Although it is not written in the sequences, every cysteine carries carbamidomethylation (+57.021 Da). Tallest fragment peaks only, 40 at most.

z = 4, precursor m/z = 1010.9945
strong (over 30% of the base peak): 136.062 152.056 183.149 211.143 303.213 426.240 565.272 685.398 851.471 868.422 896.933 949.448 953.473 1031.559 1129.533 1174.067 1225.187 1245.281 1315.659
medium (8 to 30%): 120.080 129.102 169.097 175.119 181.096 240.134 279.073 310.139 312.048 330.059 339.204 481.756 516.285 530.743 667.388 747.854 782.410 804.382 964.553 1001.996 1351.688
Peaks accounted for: Imm-F 120.08, y1-H2O 129.10, int. AP 169.10, a2 183.15, b2 211.14, int. PT[+79.9663] 279.07, y2 303.21, int. PPD 310.14, int. GPLA 339.20, y8-H3PO4²⁺ 426.24, y10-H3PO4²⁺ 565.27, y6-H2O 667.39, y6 685.40, y8-H3PO4 851.47, y8 949.45, b18²⁺ 953.47, b19²⁺ 1002.00, y10-H3PO4 1129.53, b26²⁺ 1315.66
Sequence: LPPDSLGSFQQQHTALQGPLASADLGLAPT[+79.9663]PS[+79.9663]PGLDRK, good
Modified residues: phosphorylation on T30 and phosphorylation on S32 | Precursor error: +1.1 ppm | Backbone bonds with an ion: 7 of 37 | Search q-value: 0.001 | Measured neutral mass: 4039.949 Da | Residues whose order the peaks leave open: L1-P2, P3-G18, L20-G26, L27-T30, P31-S32, P33-D36, R37-K38

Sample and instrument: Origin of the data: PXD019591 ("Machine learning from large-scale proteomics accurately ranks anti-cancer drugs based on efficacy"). Sample origin: Homo sapiens. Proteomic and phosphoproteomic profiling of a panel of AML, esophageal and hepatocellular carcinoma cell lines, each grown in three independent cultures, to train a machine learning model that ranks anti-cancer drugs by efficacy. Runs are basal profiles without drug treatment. Experimental condition: material: cancer cell line. Enzyme: trypsin. Analysis was carried out on Q Exactive Plus.